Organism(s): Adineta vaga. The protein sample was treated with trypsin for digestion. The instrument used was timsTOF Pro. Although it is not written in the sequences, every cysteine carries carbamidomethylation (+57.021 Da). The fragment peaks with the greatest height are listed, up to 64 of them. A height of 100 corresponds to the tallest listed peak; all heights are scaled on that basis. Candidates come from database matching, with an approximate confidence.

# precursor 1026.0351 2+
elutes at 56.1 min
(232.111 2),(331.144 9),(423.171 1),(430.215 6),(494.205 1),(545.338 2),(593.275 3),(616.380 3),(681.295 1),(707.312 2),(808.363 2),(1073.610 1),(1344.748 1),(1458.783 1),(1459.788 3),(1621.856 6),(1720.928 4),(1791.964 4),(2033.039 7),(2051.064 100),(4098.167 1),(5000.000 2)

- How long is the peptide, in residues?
  It has 19 residues.

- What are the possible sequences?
  CVAVYGGTGISEQIAELKR (confident, 99%)

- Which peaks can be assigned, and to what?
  {"2051.06": "precursor", "331.14": "b3", "430.22": "b4", "1621.86": "y15", "1791.96": "y17", "1720.93": "y16", "593.28": "b5", "616.38": "y5", "808.36": "b8", "232.11": "a2", "545.34": "y4", "707.31": "b7", "1344.75": "y12", "1073.61": "y9", "1458.78": "y14"}

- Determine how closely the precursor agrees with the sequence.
  The deviation from the calculated m/z of 1026.0331 is +1.9 ppm.

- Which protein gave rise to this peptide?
  Probable ATP-dependent RNA helicase DDX46 (IZO911_LOCUS25097, A0A814RTI7, Adineta steineri), residues 93 to 111; it is shared, with other genes numbering 7.